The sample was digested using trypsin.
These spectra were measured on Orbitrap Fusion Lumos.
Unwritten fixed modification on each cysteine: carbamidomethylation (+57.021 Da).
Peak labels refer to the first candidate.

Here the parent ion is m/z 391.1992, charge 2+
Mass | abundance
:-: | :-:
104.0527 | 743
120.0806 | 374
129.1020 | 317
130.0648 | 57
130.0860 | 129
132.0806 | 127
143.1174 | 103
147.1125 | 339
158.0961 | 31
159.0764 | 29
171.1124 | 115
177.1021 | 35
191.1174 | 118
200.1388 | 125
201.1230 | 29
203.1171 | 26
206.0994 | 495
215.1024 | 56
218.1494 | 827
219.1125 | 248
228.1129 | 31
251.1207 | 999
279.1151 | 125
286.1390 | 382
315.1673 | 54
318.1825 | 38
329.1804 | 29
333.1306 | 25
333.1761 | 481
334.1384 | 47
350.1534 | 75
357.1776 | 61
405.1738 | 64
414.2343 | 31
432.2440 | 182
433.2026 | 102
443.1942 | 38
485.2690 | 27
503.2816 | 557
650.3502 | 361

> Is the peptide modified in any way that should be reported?
None to report.

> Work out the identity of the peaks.
104.0527 [imm M] | 120.0806 [imm F] | 129.1020 [y1-H2O] | 130.0860 [y1-NH3] | 143.1174 [internal AV-CO] | 147.1125 [y1] | 171.1124 [internal AV] | 191.1174 [internal FA-CO] | 200.1388 [y2-H2O] | 201.1230 [y2-NH3] | 215.1024 [internal VD] | 218.1494 [y2] | 219.1125 [internal FA] | 251.1207 [a2] | 279.1151 [b2] | 286.1390 [internal AVD] | 315.1673 [y3-H2O] | 318.1825 [internal FAV] | 333.1761 [y3] | 350.1534 [b3] | 357.1776 [internal AVDA] | 414.2343 [y4-H2O] | 432.2440 [y4] | 485.2690 [y5-H2O] | 503.2816 [y5] | 650.3502 [y6]

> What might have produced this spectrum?
MFAVDAK (confident)

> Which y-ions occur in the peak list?
y1, y2, y3, y4, y5 and y6.

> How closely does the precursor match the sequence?
The deviation from the calculated m/z of 391.1993 is -0.2 ppm.

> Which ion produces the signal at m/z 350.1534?
What appears at m/z 350.1534 is b3, namely the first 3 residues (MFA), charge 1+.